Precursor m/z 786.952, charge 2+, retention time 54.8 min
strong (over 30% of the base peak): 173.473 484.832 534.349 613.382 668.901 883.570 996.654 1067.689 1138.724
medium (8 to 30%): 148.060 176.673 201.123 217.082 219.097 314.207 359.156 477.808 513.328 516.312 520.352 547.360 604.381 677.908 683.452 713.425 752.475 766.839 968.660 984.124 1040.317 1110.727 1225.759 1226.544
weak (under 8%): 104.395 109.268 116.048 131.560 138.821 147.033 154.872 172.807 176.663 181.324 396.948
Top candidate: SVRKIVSLLAASEAE
Assignment confidence: 99%
Other contenders: nothing close
Calculated monoisotopic mass: 1571.8883 Da
Matched intensity: 69%
Cleavages seen: 8 of 14
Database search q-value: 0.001
Source protein: Legumain (LGMN, Q99538)
Species: Homo sapiens
Observed mass: 1571.889 Da
Residues whose order the peaks leave open: S1-V6, S7-L8
Peak assignments:
- 148.060: y1
- 219.097: y2
- 683.452: b6
- 883.570: b8
- 996.654: b9
- 1067.689: b10
- 534.349: b10^2+
- 1138.724: b11
- 1225.759: b12
- 613.382: b12^2+
- 677.908: b13^2+
- 713.425: b14^2+
- 752.475: b7-H2O
- 604.381: b12-H2O^2+
- 668.901: b13-H2O^2+
- 968.660: a9
- 1110.727: a11
- 201.123: internal-SL
- 217.082: internal-SE
- 314.207: internal-SLL
- 359.156: internal-AASE

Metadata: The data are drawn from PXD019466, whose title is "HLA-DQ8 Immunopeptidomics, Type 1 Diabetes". The sample comes from Homo sapiens. The sample: material: B lymphoblastoid cells (EBV-transformed), HLA-DQ8 immunopurified peptides; extract: anti-HLA-DQ immunoaffinity, acid elution. These are peptides measured without any protease digest. For these measurements the instrument was Orbitrap Fusion.